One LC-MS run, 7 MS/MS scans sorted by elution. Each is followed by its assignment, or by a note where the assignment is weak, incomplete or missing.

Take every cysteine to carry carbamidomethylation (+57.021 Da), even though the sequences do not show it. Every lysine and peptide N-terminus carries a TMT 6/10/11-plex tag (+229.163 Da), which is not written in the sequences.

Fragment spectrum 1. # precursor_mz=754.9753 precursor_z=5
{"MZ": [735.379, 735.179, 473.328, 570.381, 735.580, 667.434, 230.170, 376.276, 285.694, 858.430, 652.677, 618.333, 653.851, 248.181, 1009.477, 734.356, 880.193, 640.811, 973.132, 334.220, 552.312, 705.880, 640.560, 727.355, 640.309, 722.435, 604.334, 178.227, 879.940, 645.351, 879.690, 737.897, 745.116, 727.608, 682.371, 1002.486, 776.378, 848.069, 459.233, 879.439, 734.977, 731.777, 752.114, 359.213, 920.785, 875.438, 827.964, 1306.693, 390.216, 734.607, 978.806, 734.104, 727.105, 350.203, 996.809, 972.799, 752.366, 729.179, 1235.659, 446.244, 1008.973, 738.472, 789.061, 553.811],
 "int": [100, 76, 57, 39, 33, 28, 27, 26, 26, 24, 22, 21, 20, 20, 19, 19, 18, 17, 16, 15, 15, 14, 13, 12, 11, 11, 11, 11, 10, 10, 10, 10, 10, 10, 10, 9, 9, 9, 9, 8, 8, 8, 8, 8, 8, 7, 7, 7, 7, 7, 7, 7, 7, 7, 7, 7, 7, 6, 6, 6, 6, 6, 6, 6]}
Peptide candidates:
#1 ESPRPPAAAEAPAGS(+79.97)DGEDGGRRDFVEAPPPK isolated at M+2 | 90%
Backbone bonds with an ion: 14 of 31
Peak annotations: intact tag at 230.170, y3^2 at 285.694, y4^2 at 334.220, b4^2 at 350.203, b1 at 359.213, y1 at 376.276, b5-NH3^2 at 390.216, b2 at 446.244, y2 at 473.328, y13^3 at 552.312, b9^2 at 553.811, y3 at 570.381, b10^2 at 618.333, y16^3 at 652.677, b11^2 at 653.851, y4 at 667.434, b4-NH3 at 682.371, parent-H3PO4^5 at 734.977, parent-H3PO4^5 M+1 at 735.179, parent-H3PO4^5 M+2 at 735.379, parent-H3PO4^5 M+3 at 735.580, b13^2 at 737.897, y5 at 738.472, y13^2 at 827.964, b16-H3PO4^2 at 858.430, b19-H3PO4^2 at 1008.973, b19-H3PO4^2 M+1 at 1009.477, b10 at 1235.659, b11 at 1306.693

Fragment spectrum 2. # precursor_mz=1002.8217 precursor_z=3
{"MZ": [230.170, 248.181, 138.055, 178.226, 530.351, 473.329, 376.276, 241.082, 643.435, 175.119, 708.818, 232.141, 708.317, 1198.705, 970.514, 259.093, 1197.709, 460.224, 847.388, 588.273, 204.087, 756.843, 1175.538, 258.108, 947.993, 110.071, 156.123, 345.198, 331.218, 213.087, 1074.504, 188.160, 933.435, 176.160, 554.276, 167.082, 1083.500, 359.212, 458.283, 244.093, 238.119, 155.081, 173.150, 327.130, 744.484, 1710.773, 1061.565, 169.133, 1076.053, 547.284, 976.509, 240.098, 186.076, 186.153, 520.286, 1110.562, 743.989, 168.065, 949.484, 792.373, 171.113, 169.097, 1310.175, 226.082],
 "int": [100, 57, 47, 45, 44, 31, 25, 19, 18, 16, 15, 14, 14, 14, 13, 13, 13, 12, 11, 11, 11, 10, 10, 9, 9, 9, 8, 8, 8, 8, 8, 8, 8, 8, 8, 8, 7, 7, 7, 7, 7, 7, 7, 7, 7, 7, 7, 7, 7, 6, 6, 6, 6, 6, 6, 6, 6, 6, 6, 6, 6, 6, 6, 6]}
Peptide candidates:
#1 DDERSEVDGGS(+79.97)GPPTPGPTTTLGPK isolated at M+1 | 90%
Backbone bonds with an ion: 9 of 24
Peak annotations: intact tag at 230.170, b1 at 345.198, y1 at 376.276, b2 at 460.224, y2 at 473.329, y3 at 530.351, internal PPTPGP at 547.284, b8^2 at 588.273, y4 at 643.435, b12-H3PO4^2 at 708.317, b12-H3PO4^2 M+1 at 708.818, y5 at 744.484, b13-H3PO4^2 at 756.843, b8 at 1175.538, y10 at 1197.709, y10 M+1 at 1198.705, b15-H3PO4 at 1710.773

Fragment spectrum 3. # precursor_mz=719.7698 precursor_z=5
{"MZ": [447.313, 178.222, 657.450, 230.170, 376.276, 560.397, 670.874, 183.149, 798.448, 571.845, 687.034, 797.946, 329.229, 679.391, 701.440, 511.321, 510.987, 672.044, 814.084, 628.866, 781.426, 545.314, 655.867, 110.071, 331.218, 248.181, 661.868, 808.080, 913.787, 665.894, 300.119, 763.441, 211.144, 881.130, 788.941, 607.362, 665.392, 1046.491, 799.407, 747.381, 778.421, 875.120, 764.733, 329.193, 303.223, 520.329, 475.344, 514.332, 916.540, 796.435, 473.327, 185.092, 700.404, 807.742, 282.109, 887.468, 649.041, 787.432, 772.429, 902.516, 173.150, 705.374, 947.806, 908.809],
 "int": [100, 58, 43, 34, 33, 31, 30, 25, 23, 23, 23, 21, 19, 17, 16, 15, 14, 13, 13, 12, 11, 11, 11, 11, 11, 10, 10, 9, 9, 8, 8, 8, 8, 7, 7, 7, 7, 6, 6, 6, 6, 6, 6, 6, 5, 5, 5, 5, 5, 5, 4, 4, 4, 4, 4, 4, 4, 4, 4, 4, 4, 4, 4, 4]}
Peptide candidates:
#1 TPEKLDNTPAS(+79.97)PPRS(+79.97)PTEPSDTPIAK isolated at M+1 | 40%
#2 TPEKLDNTPAS(+79.97)PPRSPTEPSDT(+79.97)PIAK isolated at M+1 | 15%
#3 TPEKLDNTPAS(+79.97)PPRSPTEPS(+79.97)DTPIAK isolated at M+1 | 10%
#4 TPEKLDNTPAS(+79.97)PPRSPT(+79.97)EPSDTPIAK isolated at M+1 | 10%
Positional isomers that this scan does not fully resolve.
Peak annotations (top candidate): internal PI-CO at 183.149, internal PS at 185.092, internal PI at 211.144, intact tag at 230.170, internal PSD-H2O at 282.109, internal PSD at 300.119, a1 at 303.223, y4^2 at 329.229, b1 at 331.218, y1 at 376.276, y2 at 447.313, b5^2 at 514.332, y3 at 560.397, b6^2 at 571.845, b7^2 at 628.866, y4 at 657.450, b8-NH3^2 at 670.874, b8^2 at 679.391, b10^2 at 763.441, b11-H3PO4^2 at 797.946, b11-H3PO4^2 M+1 at 798.448

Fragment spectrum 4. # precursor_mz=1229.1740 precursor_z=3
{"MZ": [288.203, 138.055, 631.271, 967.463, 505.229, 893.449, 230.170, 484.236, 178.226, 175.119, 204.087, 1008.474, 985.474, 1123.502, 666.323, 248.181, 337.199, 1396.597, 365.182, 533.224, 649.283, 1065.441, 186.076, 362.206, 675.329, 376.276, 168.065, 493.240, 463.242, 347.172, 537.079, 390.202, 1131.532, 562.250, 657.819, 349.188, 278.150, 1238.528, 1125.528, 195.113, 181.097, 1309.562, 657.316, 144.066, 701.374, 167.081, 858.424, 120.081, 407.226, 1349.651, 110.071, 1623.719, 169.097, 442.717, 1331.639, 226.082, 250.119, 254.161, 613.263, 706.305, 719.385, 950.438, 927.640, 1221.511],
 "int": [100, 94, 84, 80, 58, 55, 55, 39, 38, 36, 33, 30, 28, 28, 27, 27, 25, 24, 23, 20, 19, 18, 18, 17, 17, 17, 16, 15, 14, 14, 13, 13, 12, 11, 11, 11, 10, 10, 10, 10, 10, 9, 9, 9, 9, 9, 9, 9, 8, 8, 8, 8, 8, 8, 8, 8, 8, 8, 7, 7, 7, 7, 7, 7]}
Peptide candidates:
#1 CDGS(+79.97)PRTPPS(+79.97)T(+79.97)PPATANLSADDDFQNTDLR | 15%
#2 CDGS(+79.97)PRT(+79.97)PPST(+79.97)PPATANLSADDDFQNTDLR | 15%
#3 CDGSPRT(+79.97)PPS(+79.97)T(+79.97)PPATANLSADDDFQNTDLR | 15%
#4 CDGS(+79.97)PRTPPST(+79.97)PPAT(+79.97)ANLSADDDFQNTDLR | 10%
Positional isomers that this scan does not fully resolve.
Peak annotations (top candidate): imm(F) at 120.081, internal PA at 169.097, y1 at 175.119, internal PP at 195.113, intact tag at 230.170, internal PR at 254.161, y2 at 288.203, a1 at 362.206, y6-NH3^2 at 365.182, b1 at 390.202, b6-H3PO4^2 at 442.717, b7-H3PO4^2 at 493.240, b2 at 505.229, b7-H2O^2 at 533.224, b3 at 562.250, b4-H3PO4 at 631.271, y7 at 893.449, b7-H3PO4 at 985.474, y8 at 1008.474, b7-H2O at 1065.441, y9 at 1123.502, y10-NH3 at 1221.511, y10 at 1238.528, y11 at 1309.562, y12 at 1396.597, y14 at 1623.719

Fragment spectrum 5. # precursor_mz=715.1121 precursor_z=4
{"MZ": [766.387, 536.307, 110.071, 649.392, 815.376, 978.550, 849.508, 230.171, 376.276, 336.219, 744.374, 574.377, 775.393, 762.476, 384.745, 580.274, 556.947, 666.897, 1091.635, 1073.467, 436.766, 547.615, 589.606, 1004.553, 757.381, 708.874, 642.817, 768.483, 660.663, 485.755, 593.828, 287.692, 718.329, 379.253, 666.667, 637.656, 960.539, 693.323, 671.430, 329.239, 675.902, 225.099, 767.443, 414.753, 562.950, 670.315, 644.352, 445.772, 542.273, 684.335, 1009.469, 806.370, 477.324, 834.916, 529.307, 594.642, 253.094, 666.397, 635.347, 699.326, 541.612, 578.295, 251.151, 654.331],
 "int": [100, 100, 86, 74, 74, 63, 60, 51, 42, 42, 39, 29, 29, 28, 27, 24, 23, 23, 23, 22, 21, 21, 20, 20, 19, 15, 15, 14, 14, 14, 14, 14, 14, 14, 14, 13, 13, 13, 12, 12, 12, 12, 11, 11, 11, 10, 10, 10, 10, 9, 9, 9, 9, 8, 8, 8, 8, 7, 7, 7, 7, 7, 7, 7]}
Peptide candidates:
#1 M(+15.99)PDEPEEPVVTVSS(+79.97)PAVPPPTK | 50%
#2 M(+15.99)PDEPEEPVVT(+79.97)VSSPAVPPPTK | 20%
#3 M(+15.99)PDEPEEPVVTVS(+79.97)SPAVPPPTK | 15%
Positional isomers that this scan does not fully resolve.
Peak annotations (top candidate): intact tag at 230.171, y3^2 at 287.692, y4^2 at 336.219, y1 at 376.276, y5^2 at 384.745, y2 at 477.324, y3 at 574.377, b4-CH4SO at 654.331, y4 at 671.430, b4 at 718.329, y5 at 768.483, b5 at 815.376, b7-CH4SO at 1009.469, b7 at 1073.467
Likely also present: KT(+79.97)SDANETEDHLESLICK (4+), giving y2 at 536.307, y3 at 649.392, y4 at 762.476, y5 at 849.508, y6 at 978.550, y7 at 1091.635

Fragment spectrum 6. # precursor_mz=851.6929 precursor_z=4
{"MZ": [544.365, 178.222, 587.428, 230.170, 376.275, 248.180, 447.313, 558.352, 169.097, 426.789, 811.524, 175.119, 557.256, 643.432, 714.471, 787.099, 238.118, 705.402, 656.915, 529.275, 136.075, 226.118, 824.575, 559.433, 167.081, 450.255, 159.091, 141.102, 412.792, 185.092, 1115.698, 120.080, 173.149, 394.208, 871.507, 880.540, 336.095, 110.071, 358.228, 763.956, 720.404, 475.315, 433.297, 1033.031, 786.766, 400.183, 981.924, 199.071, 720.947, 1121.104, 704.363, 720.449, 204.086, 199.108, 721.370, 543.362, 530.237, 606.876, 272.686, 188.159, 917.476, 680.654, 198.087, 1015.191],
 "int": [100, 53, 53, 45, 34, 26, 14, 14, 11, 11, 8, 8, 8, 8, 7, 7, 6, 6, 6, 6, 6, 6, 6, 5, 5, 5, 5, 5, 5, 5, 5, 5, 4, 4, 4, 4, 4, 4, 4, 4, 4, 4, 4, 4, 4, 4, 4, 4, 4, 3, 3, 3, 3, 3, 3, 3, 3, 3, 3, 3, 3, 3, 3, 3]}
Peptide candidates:
#1 KPPAPPS(+79.97)PVQSQSPSTNWS(+79.97)PAVPAK isolated at M+1 | 90%
Backbone bonds with an ion: 10 of 24
Peak annotations: internal PA-CO at 141.102, imm(W) at 159.091, internal SP-H2O at 167.081, internal PA at 169.097, internal SP at 185.092, intact tag at 230.170, y3^2 at 272.686, internal S(+79.97)PA at 336.095, y1 at 376.275, internal SQSP at 400.183, b4^2 at 426.789, y2 at 447.313, b5^2 at 475.315, y3 at 544.365, b7-H3PO4^2 at 558.352, a1 at 559.433, b1 at 587.428, b8-H3PO4^2 at 606.876, y4 at 643.432, b9^2 at 705.402, y5 at 714.471, b10-H3PO4^2 at 720.449, b10-H3PO4^2 M+1 at 720.947, b11-H3PO4^2 at 763.956, y6 at 811.524, b13-H3PO4^2 at 871.507, y7-H3PO4 at 880.540, b7-H3PO4 at 1115.698

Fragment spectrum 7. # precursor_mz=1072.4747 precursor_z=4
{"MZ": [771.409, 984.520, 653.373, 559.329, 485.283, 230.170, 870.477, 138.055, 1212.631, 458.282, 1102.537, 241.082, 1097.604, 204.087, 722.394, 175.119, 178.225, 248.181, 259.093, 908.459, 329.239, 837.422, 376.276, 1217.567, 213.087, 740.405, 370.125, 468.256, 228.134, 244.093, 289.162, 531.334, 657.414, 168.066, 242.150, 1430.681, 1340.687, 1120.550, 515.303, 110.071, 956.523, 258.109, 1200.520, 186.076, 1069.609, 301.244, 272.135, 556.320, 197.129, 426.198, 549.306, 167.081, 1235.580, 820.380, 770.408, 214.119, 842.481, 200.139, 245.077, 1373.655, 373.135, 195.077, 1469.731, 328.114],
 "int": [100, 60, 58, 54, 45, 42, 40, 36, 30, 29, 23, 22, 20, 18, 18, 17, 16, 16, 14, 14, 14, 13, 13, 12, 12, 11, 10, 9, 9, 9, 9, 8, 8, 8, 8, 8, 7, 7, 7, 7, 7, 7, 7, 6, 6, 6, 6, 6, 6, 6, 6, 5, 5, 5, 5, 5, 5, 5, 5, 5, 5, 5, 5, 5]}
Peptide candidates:
#1 VETPDVNLDQEEEIQMETDEGQGGVNGHADS(+79.97)PAPVNR isolated at M+1 | 80%
#2 VETPDVNLDQEEEIQMET(+79.97)DEGQGGVN(+0.98)GHADSPAPVNR | 5%
Peak annotations (top candidate): imm(H) at 110.071, y1 at 175.119, internal PV at 197.129, internal NL-CO at 200.139, internal PD at 213.087, internal VN at 214.119, internal NL at 228.134, intact tag at 230.170, internal EE-H2O at 241.082, internal IQ at 242.150, internal DQ at 244.093, internal DE at 245.077, internal QE at 258.109, internal EE at 259.093, y2-NH3 at 272.135, y2 at 289.162, a1 at 301.244, b1 at 329.239, internal DQE at 373.135, internal PDVN at 426.198, b2 at 458.282, y4-NH3 at 468.256, y4 at 485.283, a3 at 531.334, y5 at 556.320, b3 at 559.329, y6 at 653.373, y7-H3PO4 at 722.394, b5 at 771.409, y8-H3PO4 at 837.422, a6 at 842.481, b6 at 870.477, y9-H3PO4 at 908.459, a7 at 956.523, b7 at 984.520, a8 at 1069.609, b8 at 1097.604, y11-H3PO4 at 1102.537, y11 at 1200.520, b9 at 1212.631, b10 at 1340.687, b11 at 1469.731

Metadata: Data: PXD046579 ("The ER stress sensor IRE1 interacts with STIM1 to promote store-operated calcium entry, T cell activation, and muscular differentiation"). Species of origin: Mus musculus. Phosphoproteomic comparison of IRE1 knockout mouse embryonic fibroblasts with knockout cells re-expressing HA-tagged IRE1, grown in 25 mM glucose medium. Biological replicates of both genotypes were TMT-labelled, pooled and analysed in a single multiplexed run after phosphopeptide enrichment. Sample details: strain: mouse embryonic fibroblasts; material: cells; medium: 25 mM glucose medium; extract: Fe-NTA phosphopeptide enrichment; mixed genotypes: IRE1 knockout and IRE1 knockout with IRE1-HA re-expression. Proteins were digested with trypsin. The spectra come from Orbitrap Fusion Lumos, and fragmentation was by HCD.